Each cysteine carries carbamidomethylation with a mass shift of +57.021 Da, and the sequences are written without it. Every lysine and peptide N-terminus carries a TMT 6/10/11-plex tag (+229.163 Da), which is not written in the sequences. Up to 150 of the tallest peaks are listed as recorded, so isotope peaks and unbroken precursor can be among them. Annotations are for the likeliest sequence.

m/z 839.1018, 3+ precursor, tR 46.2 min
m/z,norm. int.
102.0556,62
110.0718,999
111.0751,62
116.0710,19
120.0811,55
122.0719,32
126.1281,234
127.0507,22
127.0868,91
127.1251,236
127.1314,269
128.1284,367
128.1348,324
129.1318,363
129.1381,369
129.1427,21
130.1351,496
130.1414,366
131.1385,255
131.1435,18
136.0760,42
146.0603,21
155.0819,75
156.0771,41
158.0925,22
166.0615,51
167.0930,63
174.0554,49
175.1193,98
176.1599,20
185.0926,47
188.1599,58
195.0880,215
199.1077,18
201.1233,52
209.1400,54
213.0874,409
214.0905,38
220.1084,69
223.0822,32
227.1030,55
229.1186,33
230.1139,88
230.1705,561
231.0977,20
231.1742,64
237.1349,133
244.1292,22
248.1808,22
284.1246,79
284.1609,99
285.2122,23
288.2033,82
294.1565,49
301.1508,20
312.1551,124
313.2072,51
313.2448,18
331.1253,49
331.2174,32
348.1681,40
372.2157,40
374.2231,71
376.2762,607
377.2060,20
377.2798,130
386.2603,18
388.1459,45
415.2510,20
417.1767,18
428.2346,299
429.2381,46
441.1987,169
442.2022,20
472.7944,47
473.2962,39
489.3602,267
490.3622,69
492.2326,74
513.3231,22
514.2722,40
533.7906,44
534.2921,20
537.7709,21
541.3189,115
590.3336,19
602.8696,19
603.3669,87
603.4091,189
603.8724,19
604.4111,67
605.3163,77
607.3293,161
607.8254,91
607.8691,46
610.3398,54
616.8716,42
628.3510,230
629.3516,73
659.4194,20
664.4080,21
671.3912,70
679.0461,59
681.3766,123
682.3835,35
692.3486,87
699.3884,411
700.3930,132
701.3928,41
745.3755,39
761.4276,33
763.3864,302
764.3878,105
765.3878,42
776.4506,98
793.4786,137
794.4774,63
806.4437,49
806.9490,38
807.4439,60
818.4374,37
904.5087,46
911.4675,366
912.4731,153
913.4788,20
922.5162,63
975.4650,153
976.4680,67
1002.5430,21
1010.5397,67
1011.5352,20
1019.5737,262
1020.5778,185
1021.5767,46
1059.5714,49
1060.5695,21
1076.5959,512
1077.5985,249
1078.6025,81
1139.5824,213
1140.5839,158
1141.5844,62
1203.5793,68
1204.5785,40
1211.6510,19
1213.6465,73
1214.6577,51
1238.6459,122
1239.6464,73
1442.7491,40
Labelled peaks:
  102.0556 E immonium
  110.0718 H immonium
  111.0751 H immonium isotope
  126.1281 reporter
  127.0868 internal GP-CO
  127.1251 reporter
  127.1314 reporter
  128.1284 reporter
  128.1348 reporter
  129.1318 reporter
  129.1381 reporter
  129.1427 reporter
  130.1351 reporter
  130.1414 reporter
  131.1385 reporter
  131.1435 reporter
  155.0819 internal GP
  167.0930 internal HG-CO
  185.0926 internal PD-CO
  195.0880 internal HG
  199.1077 internal PE-CO
  201.1233 internal IS
  209.1400 internal VH-CO
  213.0874 internal PD
  214.0905 internal PD isotope
  227.1030 internal PE
  229.1186 internal DI
  230.1705 cleaved tag
  231.1742 cleaved tag isotope
  237.1349 internal VH
  284.1246 internal APD
  294.1565 internal VHG
  312.1551 internal PDV
  376.2762 y_1
  377.2060 b_1
  377.2798 y_1 isotope
  417.1767 internal PEW[Trp->Kynurenin]
  428.2346 b_2-CH4SO
  429.2381 b_2-CH4SO isotope
  441.1987 internal PDVE
  442.2022 internal PDVE isotope
  489.3602 y_2
  490.3622 y_2 isotope
  492.2326 b_2
  541.3189 b_3-CH4SO
  603.4091 y_3
  604.4111 y_3 isotope
  605.3163 b_3
  607.3293 y_8 2+
  607.8254 y_8 2+ isotope
  628.3510 b_4-CH4SO
  629.3516 b_4-CH4SO isotope
  692.3486 b_4
  699.3884 b_5-CH4SO
  700.3930 b_5-CH4SO isotope
  701.3928 b_5-CH4SO 2nd isotope
  745.3755 b_5-H2O
  763.3864 b_5
  764.3878 b_5 isotope
  765.3878 b_5 2nd isotope
  776.4506 y_4-NH3
  793.4786 y_4
  794.4774 y_4 isotope
  904.5087 y_5-H2O
  911.4675 b_7-CH4SO
  912.4731 b_7-CH4SO isotope
  913.4788 b_7-CH4SO 2nd isotope
  922.5162 y_5
  975.4650 b_7
  976.4680 b_7 isotope
  1002.5430 y_6-NH3
  1010.5397 b_8-CH4SO
  1011.5352 b_8-CH4SO isotope
  1019.5737 y_6
  1020.5778 y_6 isotope
  1021.5767 y_6 2nd isotope
  1059.5714 y_7-NH3
  1060.5695 y_7-NH3 isotope
  1076.5959 y_7
  1077.5985 y_7 isotope
  1078.6025 y_7 2nd isotope
  1139.5824 b_9-CH4SO
  1140.5839 b_9-CH4SO isotope
  1141.5844 b_9-CH4SO 2nd isotope
  1203.5793 b_9
  1204.5785 b_9 isotope
  1213.6465 y_8
  1214.6577 y_8 isotope
  1238.6459 b_10-CH4SO
  1239.6464 b_10-CH4SO isotope
Sequence: M[Oxidation]DISAPDVEVHGPEW[Trp->Kynurenin]NLK 0.90
Modified residues: oxidation on M1 and oxidation to kynurenine on W15 | Molecular formula: C105[13C]8H177N25[15N]2O35S | Theoretical neutral mass: 2514.2830 Da | Explained intensity: 85% | Backbone bonds with an ion: 15 of 17 | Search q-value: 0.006 | Source protein: AHNAK nucleoprotein (Ahnak, E9Q616) | Location: 616-633 | Species: Mus musculus | Observed mass: 2514.284 Da

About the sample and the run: Sample origin: Mus musculus. Recorded for this sample: strain: C57BL/6 background; material: tibialis anterior muscle; health: mixed: healthy and Duchenne muscular dystrophy models; time: 80 weeks of age; multiplexed genotypes: wild type, mdx, mdx52 (3 mice each); fraction: IEF fraction 30. Proteolysis was carried out with trypsin. For these measurements the instrument was Q Exactive and fragmentation was done by HCD.